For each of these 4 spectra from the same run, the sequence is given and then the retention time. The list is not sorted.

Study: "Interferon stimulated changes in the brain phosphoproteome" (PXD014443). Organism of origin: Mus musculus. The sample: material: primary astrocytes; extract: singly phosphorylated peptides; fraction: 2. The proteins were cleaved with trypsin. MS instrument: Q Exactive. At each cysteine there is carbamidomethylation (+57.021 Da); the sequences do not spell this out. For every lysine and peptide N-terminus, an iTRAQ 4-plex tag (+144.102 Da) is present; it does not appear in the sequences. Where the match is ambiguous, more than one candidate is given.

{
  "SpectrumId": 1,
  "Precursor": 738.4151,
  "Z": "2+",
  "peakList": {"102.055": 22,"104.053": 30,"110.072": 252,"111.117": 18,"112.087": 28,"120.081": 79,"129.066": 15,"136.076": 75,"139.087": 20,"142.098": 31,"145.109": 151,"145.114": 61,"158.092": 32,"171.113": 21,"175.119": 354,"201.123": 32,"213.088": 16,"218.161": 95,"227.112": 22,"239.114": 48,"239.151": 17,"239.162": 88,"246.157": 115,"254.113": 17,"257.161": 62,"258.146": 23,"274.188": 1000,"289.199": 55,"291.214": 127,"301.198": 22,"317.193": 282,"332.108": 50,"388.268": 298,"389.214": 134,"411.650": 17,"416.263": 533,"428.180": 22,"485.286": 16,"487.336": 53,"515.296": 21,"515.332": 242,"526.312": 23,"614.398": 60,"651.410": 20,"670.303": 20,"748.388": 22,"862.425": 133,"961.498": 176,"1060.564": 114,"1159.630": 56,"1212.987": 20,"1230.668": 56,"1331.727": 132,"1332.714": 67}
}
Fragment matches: 175.119 y1 +R | 274.188 y2 +V | 389.214 y3 +D | 862.425 y8 | 961.498 y9 +V | 1060.564 y10 +V | 1159.630 y11 +V | 1230.668 y12 +A | 246.157 b1 +T | 317.193 b2 +A | 416.263 b3 +V | 515.332 b4 +V | 614.398 b5 +V | 158.092 y1-NH3 | 257.161 y2-NH3 | 218.161 a1 | 289.199 a2 | 388.268 a3 | 487.336 a4 | 171.113 int(AV) | 201.123 int(TV) | 258.146 int(VGT) | 332.108 int(TDD) | 112.087 immonium R-NH3 | 145.109 intact tag
Peptide: TAVVVGTVTDDVR
Reliability: secure, 99%
Recorded at 99.2 min

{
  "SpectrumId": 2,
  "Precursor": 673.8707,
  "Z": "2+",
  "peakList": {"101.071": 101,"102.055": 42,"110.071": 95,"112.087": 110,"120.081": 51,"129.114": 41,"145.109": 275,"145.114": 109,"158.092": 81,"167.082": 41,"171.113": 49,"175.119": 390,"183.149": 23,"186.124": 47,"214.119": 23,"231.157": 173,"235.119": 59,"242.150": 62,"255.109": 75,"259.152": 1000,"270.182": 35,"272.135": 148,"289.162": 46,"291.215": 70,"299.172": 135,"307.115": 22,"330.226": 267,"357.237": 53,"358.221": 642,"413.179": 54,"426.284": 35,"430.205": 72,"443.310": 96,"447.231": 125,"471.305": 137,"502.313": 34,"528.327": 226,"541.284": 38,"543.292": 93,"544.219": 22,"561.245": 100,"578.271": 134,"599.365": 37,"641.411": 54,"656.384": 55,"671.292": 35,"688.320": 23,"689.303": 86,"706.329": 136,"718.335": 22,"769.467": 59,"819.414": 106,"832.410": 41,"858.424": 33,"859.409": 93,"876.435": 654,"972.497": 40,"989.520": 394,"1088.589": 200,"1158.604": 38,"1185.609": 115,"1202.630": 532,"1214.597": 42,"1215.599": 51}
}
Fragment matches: 175.119 y1 +R | 289.162 y2 +N | 447.231 y4 +GT | 578.271 y5 +M | 706.329 y6 +Q | 819.414 y7 +L | 876.435 y8 +G | 989.520 y9 +I | 1088.589 y10 +V | 259.152 b1 +N | 358.221 b2 +V | 471.305 b3 +I | 528.327 b4 +G | 641.411 b5 +L | 769.467 b6 +Q | 158.092 y1-NH3 | 272.135 y2-NH3 | 430.205 y4-NH3 | 561.245 y5-NH3 | 688.320 y6-H2O | 689.303 y6-NH3 | 858.424 y8-H2O | 859.409 y8-NH3 | 972.497 y9-NH3 | 231.157 a1 | 330.226 a2 | 443.310 a3 | 171.113 int(IG) | 242.150 int(LQ) | 270.182 int(VIG) | 299.172 int(GLQ) | 101.071 immonium Q | 112.087 immonium R-NH3 | 129.114 immonium R | 145.109 intact tag
Peptide: NVIGLQMGTNR
Reliability: secure, 99%
Recorded at 98.5 min

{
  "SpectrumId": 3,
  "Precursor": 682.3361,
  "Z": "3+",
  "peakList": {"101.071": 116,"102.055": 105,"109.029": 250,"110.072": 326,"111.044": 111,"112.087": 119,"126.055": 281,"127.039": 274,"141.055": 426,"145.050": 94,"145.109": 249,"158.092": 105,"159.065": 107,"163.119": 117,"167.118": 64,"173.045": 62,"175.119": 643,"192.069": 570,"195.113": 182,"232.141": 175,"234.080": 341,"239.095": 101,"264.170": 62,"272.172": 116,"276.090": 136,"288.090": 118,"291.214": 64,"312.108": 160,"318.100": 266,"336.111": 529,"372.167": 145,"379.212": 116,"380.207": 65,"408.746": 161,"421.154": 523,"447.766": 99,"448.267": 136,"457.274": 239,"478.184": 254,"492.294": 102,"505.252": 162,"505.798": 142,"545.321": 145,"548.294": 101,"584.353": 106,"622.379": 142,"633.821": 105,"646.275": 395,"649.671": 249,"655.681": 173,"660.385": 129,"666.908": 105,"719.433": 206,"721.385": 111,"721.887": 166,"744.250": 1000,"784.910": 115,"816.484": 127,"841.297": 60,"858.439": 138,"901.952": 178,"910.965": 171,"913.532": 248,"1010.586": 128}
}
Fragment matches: 175.119 y1 +R | 622.379 y5 | 719.433 y6 +P | 816.484 y7 +P | 408.746 y7²⁺ | 913.532 y8 +P | 457.274 y8²⁺ | 1010.586 y9 +P | 505.798 y9²⁺ | 312.108 b1 +S[Phospho] | 744.250 b5 | 841.297 b6 +P | 158.092 y1-NH3 | 858.439 y16-H2O²⁺ | 478.184 b3-H3PO4 | 646.275 b5-H3PO4 | 649.671 precursor-H3PO4³⁺ | 448.267 int(PPPR) | 545.321 int(PPPPR) | 112.087 immonium R-NH3 | 145.109 intact tag
Peptide: S[Phospho]PS[Phospho]PAPPPPPPPPPPRR
Reliability: secure, 99%
Recorded at 69.2 min

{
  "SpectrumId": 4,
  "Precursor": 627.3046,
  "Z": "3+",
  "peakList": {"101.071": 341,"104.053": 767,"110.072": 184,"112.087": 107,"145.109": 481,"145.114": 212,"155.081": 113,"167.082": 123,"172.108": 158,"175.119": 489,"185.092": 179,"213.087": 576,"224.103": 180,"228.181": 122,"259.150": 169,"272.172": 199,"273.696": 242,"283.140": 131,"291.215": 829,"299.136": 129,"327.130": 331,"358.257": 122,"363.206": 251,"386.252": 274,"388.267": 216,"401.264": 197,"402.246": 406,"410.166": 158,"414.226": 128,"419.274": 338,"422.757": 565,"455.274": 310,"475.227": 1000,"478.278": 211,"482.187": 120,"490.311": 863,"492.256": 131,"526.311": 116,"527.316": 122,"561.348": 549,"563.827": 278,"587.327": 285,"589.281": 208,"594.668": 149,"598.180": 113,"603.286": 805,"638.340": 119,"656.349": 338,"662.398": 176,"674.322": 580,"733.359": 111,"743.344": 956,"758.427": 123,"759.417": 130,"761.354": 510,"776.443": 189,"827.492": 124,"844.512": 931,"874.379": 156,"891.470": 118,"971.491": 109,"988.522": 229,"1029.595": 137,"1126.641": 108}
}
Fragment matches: 291.215 y1 +K | 419.274 y2 +Q | 490.311 y3 +A | 561.348 y4 +A | 662.398 y5 +T | 776.443 y6 +N | 891.470 y7 +D | 988.522 y8 +P | 259.150 b1 +N | 475.227 b3 +TD | 603.286 b4 +Q | 674.322 b5 +A | 761.354 b6 +S | 401.264 y2-H2O | 402.246 y2-NH3 | 758.427 y6-H2O | 759.417 y6-NH3 | 971.491 y8-NH3 | 743.344 b6-H2O | 874.379 b7-H2O | 733.359 a6 | 185.092 int(PD-CO) | 213.087 int(PD) | 327.130 int(PDN) | 101.071 immonium Q | 104.053 immonium M | 145.109 intact tag
Peptide: NTDQASMPDNTAAQK
Reliability: secure, 99%
Recorded at 54.0 min